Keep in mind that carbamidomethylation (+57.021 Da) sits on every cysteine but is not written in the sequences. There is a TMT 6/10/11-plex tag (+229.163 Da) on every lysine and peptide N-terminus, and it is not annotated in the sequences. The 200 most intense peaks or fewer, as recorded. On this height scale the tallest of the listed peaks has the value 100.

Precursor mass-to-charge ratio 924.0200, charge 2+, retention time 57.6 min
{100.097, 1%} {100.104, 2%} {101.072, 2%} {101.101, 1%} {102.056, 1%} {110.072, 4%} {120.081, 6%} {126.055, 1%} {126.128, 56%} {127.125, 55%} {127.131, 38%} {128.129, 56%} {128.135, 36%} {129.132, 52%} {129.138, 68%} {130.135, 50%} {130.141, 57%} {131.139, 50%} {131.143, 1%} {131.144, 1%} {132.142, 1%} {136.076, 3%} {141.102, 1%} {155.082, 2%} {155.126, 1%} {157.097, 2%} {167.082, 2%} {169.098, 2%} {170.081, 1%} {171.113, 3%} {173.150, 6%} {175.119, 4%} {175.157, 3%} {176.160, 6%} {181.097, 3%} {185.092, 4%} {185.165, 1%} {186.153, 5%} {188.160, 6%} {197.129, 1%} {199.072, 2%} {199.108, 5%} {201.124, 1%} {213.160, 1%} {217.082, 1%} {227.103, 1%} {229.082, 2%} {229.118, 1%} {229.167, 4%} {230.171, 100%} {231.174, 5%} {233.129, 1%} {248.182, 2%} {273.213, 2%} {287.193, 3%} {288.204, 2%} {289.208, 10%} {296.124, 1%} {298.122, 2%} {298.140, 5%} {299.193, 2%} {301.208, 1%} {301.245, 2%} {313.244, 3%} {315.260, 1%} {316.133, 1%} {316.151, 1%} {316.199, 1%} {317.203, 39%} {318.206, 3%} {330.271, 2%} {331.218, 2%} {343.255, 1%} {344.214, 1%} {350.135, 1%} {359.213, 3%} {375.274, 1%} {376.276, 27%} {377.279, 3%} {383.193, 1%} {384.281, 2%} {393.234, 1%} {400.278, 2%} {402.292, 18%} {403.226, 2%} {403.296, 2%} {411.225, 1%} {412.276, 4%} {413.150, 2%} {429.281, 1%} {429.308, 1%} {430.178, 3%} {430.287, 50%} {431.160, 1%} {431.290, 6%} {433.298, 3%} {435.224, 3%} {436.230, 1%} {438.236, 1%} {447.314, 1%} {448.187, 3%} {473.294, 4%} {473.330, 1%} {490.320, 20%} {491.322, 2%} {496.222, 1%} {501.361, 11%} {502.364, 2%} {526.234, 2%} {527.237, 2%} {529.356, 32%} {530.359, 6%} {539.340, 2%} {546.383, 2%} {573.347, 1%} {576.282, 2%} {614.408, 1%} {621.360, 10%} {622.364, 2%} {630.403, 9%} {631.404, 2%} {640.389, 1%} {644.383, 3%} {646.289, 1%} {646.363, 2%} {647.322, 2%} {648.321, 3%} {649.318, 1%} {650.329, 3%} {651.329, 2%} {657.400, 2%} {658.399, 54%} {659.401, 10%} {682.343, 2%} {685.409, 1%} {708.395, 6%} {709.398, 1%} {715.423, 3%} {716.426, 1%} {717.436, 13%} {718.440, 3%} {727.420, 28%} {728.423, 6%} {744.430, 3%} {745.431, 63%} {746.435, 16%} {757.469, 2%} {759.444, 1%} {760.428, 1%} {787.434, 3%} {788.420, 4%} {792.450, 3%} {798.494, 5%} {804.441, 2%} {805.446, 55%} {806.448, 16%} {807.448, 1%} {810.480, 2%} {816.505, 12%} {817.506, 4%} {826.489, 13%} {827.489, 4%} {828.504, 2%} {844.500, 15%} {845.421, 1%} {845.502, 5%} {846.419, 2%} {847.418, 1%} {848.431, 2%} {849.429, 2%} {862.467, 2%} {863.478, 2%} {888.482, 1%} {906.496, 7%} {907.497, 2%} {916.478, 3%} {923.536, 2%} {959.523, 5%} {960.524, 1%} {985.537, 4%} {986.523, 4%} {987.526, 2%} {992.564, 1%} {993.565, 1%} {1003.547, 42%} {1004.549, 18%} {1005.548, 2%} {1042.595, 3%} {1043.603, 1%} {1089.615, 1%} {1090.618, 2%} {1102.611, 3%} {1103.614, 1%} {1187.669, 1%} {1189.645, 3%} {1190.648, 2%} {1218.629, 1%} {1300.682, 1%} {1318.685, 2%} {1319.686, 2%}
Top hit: SLVESVPTPSMNK
Confidence: 90%
Also possible: none
Modified residues: only the fixed ones
Theoretical neutral mass: 1846.0276 Da
Cleavages seen: 12 of 12
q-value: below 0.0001
Protein: Inorganic pyrophosphatase 2, mitochondrial (Ppa2, Q91VM9)
Residues: 304-316
Taxon: Mus musculus
Neutral mass: 1846.025 Da
Residues the ladder does not order: none
Fragment assignments: immonium E = 102.056 | tag reporter = 126.128 | tag reporter = 127.125 | tag reporter = 127.131 | tag reporter = 128.129 | tag reporter = 128.135 | tag reporter = 129.132 | tag reporter = 129.138 | tag reporter = 130.135 | tag reporter = 130.141 | tag reporter = 131.139 | tag reporter = 131.143 | tag reporter = 131.144 | tag reporter M+1 = 132.142 | int PS-CO = 157.097 | int PS-H2O = 167.082 | int PT-CO = 171.113 | int PT-H2O = 181.097 | int PS = 185.092 | int LV-CO = 185.165 | int VP = 197.129 | int ES-H2O = 199.072 | int PT = 199.108 | int VE-CO = 201.124 | int LV = 213.160 | int ES = 217.082 | int VE = 229.118 | cleaved tag = 230.171 | cleaved tag M+1 = 231.174 | a1 = 289.208 | int PSM-H2O = 298.122 | int VES-H2O = 298.140 | int PSM = 316.133 | int VES = 316.151 | b1 = 317.203 | b1 M+1 = 318.206 | y1 = 376.276 | y1 M+1 = 377.279 | int PTPS = 383.193 | a2 = 402.292 | a2 M+1 = 403.296 | b2-H2O = 412.276 | int PSMN = 430.178 | b2 = 430.287 | b2 M+1 = 431.290 | y2-NH3 = 473.294 | y2 = 490.320 | y2 M+1 = 491.322 | a3 = 501.361 | a3 M+1 = 502.364 | b3 = 529.356 | b3 M+1 = 530.359 | y3 = 621.360 | y3 M+1 = 622.364 | a4 = 630.403 | a4 M+1 = 631.404 | b4-H2O = 640.389 | b4 = 658.399 | b4 M+1 = 659.401 | y4 = 708.395 | y4 M+1 = 709.398 | a5 = 717.436 | a5 M+1 = 718.440 | b5-H2O = 727.420 | b5-H2O M+1 = 728.423 | b5 = 745.431 | b5 M+1 = 746.435 | y5-H2O = 787.434 | y5-NH3 = 788.420 | y5 = 805.446 | y5 M+1 = 806.448 | y5 M+2 = 807.448 | a6 = 816.505 | a6 M+1 = 817.506 | b6-H2O = 826.489 | b6-H2O M+1 = 827.489 | b6 = 844.500 | b6 M+1 = 845.502 | y6-H2O = 888.482 | y6 = 906.496 | y6 M+1 = 907.497 | y7-H2O = 985.537 | y7-NH3 = 986.523 | y7-NH3 M+1 = 987.526 | y7 = 1003.547 | y7 M+1 = 1004.549 | y7 M+2 = 1005.548 | b8 = 1042.595 | b8 M+1 = 1043.603 | y8 = 1102.611 | y8 M+1 = 1103.614 | y9 = 1189.645 | y9 M+1 = 1190.648 | y10-H2O = 1300.682 | y10 = 1318.685 | y10 M+1 = 1319.686

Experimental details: Source organism: Mus musculus. Gastrocnemius or tibialis anterior lysed in SDC, trypsin digested, TMT 10-plex labeled, high-pH fractionated into 12 fractions; nanoLC (EASY-nLC 1000, C18, 90 min gradient) on Q Exactive HF, HCD. Proteins were digested with trypsin. Acquisition was done on Q Exactive HF.